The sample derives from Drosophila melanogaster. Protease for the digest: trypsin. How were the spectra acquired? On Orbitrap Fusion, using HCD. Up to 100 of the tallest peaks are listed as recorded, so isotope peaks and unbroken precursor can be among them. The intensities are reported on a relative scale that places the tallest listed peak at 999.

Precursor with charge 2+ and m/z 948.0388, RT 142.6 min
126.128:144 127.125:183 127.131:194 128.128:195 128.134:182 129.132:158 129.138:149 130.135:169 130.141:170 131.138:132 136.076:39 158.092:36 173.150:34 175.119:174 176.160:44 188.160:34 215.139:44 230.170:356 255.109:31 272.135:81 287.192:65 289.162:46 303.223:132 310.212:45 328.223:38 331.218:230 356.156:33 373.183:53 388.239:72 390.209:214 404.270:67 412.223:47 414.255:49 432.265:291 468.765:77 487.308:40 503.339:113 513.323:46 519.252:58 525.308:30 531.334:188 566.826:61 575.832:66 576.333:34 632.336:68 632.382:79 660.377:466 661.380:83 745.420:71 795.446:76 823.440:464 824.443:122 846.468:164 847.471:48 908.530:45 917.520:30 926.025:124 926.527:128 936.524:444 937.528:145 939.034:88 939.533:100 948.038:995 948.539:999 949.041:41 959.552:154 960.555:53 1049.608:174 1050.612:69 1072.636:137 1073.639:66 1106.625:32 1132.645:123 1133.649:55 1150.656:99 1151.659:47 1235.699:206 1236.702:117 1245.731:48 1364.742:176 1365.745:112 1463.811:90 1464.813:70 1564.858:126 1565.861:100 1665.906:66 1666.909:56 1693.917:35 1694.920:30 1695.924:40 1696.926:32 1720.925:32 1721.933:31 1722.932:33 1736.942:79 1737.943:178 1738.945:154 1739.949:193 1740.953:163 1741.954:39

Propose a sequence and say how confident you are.
  [+229.1629]-TTVEYLITLLETNR	very high

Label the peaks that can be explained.
reporter at 126.128 | reporter at 127.125 | reporter at 127.131 | reporter at 128.128 | reporter at 128.134 | reporter at 129.132 | reporter at 129.138 | reporter at 130.135 | reporter at 130.141 | reporter at 131.138 | Y immonium at 136.076 | y1-NH3 at 158.092 | y1 at 175.119 | int(IT) at 215.139 | cleaved tag at 230.170 | y2-NH3 at 272.135 | y2 at 289.162 | a1 at 303.223 | int(LIT-H2O) at 310.212 | int(LIT) at 328.223 | b1 at 331.218 | y3-NH3 at 373.183 | y3 at 390.209 | a2 at 404.270 | b2-H2O at 414.255 | b2 at 432.265 | a3 at 503.339 | b3-H2O at 513.323 | y4 at 519.252 | b3 at 531.334 | y5 at 632.336 | a4 at 632.382 | b4 at 660.377 | b4 13C at 661.380 | y6 at 745.420 | a5 at 795.446 | b5 at 823.440 | b5 13C at 824.443 | y7 at 846.468 | y7 13C at 847.471 | a6 at 908.530 | b6 at 936.524 | b6 13C at 937.528 | p-H2O^2 at 939.034 | p-H2O^2 13C at 939.533 | p^2 at 948.038 | p^2 13C at 948.539 | p^2 13C2 at 949.041 | y8 at 959.552 | y8 13C at 960.555 | b7 at 1049.608 | b7 13C at 1050.612 | y9 at 1072.636 | y9 13C at 1073.639 | b8-H2O at 1132.645 | b8-H2O 13C at 1133.649 | b8 at 1150.656 | b8 13C at 1151.659 | y10 at 1235.699 | y10 13C at 1236.702 | b9-H2O at 1245.731 | y11 at 1364.742 | y11 13C at 1365.745 | y12 at 1463.811 | y12 13C at 1464.813 | y13 at 1564.858 | y13 13C at 1565.861

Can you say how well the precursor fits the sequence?
The expected m/z is 948.0380, making the error +0.9 ppm.

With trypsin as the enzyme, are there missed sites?
No missed sites.